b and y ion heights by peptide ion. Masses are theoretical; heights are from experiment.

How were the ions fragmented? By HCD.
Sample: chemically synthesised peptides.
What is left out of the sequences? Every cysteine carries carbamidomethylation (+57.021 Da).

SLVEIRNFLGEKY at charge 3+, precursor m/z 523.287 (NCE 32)
(684.370, 100) [y11^2+]
(201.123, 46) [b2]
(634.835, 40) [y10^2+]
(310.176, 22) [y2]
(570.314, 21) [y9^2+]
(496.240, 15) [y4]
(182.081, 13) [y1]
(609.324, 5) [y5]
(300.192, 4) [b3]
(513.772, 3) [y8^2+]
(740.912, 3) [y12^2+]
(439.219, 2) [y3]
(812.462, 2) [b7]
(756.393, 1) [y6]
(870.436, 1) [y7]

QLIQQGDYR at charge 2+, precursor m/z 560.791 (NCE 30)
(879.432, 100) [y7]
(766.348, 78) [y6]
(638.289, 62) [y5]
(338.182, 61) [y2]
(510.231, 57) [y4]
(242.150, 50) [b2]
(175.119, 48) [y1]
(355.234, 26) [b3]
(992.516, 10) [y8]
(383.678, 6) [y6^2+]
(453.209, 4) [y3]

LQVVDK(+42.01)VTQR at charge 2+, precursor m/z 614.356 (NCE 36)
(986.563, 100) [y8]
(242.150, 88) [b2]
(887.495, 75) [y7]
(788.426, 54) [y6]
(673.399, 46) [y5]
(404.225, 17) [y3]
(341.218, 16) [b3]
(503.294, 15) [y4]
(175.119, 11) [y1]
(303.178, 5) [y2]
(1114.621, 3) [y9]

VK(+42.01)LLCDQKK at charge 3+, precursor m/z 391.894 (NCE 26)
(537.802, 100) [y8^2+]
(452.750, 70) [y7^2+]
(678.324, 66) [y5]
(791.408, 51) [y6]
(270.181, 43) [b2]
(383.265, 35) [b3]
(396.208, 26) [y6^2+]
(518.293, 22) [y4]
(339.666, 15) [y5^2+]
(147.113, 11) [y1]
(904.492, 11) [y7]
(403.266, 10) [y3]
(496.349, 10) [b4]
(202.137, 8) [y3^2+]
(275.208, 8) [y2]
(259.650, 2) [y4^2+]

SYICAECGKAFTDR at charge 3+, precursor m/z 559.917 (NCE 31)
(657.782, 100) [y11^2+]
(714.324, 59) [y12^2+]
(251.103, 30) [b2]
(577.767, 30) [y10^2+]
(538.262, 27) [y4]
(175.119, 18) [y1]
(954.446, 13) [y8]
(609.299, 12) [y5]
(477.727, 11) [y8^2+]
(794.416, 11) [y7]
(542.248, 9) [y9^2+]
(1083.489, 7) [y9]
(1154.526, 6) [y10]
(391.194, 4) [y3]
(364.187, 3) [b3]
(737.394, 3) [y6]
(290.146, 2) [y2]
(795.856, 1) [y13^2+]

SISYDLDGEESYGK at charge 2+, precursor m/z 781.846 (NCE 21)
(1362.570, 100) [y12]
(201.123, 93) [b2]
(681.788, 90) [y12^2+]
(884.363, 61) [y8]
(1112.474, 60) [y10]
(769.336, 46) [y7]
(288.155, 43) [b3]
(997.447, 34) [y9]
(1275.538, 32) [y11]
(204.134, 26) [y2]
(566.246, 21) [b5]
(454.230, 19) [y4]
(583.272, 15) [y5]
(367.198, 14) [y3]
(794.357, 13) [b7]
(638.272, 10) [y11^2+]
(679.330, 8) [b6]
(451.219, 7) [b4]
(712.315, 6) [y6]
(147.113, 4) [y1]
(1109.463, 4) [b10]
(738.330, 3) [y13^2+]
(980.421, 3) [b9]
(1359.559, 3) [b12]
(556.741, 2) [y10^2+]
(851.378, 2) [b8]
(1196.495, 2) [b11]